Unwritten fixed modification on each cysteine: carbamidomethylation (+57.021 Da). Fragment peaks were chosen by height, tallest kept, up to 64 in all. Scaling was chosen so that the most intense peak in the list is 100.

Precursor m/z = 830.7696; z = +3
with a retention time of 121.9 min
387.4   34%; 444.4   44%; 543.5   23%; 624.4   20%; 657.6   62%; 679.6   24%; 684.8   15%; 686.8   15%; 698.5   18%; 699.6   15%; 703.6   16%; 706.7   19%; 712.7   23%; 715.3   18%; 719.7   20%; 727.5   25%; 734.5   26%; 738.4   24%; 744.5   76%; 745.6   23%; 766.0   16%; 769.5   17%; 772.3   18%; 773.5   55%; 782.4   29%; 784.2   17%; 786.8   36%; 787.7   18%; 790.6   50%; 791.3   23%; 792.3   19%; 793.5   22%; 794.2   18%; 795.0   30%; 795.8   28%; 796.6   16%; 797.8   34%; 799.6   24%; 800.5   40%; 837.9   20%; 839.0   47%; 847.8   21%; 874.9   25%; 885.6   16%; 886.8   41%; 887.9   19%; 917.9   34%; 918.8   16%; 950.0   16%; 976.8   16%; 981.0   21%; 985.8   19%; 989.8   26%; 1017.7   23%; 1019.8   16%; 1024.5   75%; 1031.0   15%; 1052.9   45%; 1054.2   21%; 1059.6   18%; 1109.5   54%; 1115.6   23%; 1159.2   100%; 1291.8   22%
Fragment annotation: 387.4 -> y3, 444.4 -> y4, 543.5 -> y5, 657.6 -> y6, 734.5 -> b7, 744.5 -> y7, 745.6 -> y7+i, 886.8 -> y9, 887.9 -> y9+i, 917.9 -> b18^2, 1024.5 -> b20^2, 1052.9 -> b21^2, 1109.5 -> b22^2, 1291.8 -> b12
ID: MMISTAVIEDAELSLAASNVGLVR (prob. 0.90)
Mods: none; Chemical formula: C106H184N28O36S2; Theoretical neutral mass: 2489.2869 Da; Share of listed intensity explained: 32%; Cleavages seen: 9 of 23; Neutral mass: 2489.287 Da; Residues the ladder does not order: M1-V7, I8-E12, L13-L15, V23-R24

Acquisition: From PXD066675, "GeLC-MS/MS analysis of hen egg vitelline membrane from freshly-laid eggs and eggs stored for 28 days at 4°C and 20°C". This one is from Gallus gallus. Recorded for this sample: strain: Lohmann Tradition laying hens; material: egg vitelline membrane; time: 28 days storage; treatment: storage at 4 °C. Protease used: trypsin. Recorded on LTQ Orbitrap Velos. Fragment m/z values are accurate only to about 0.5.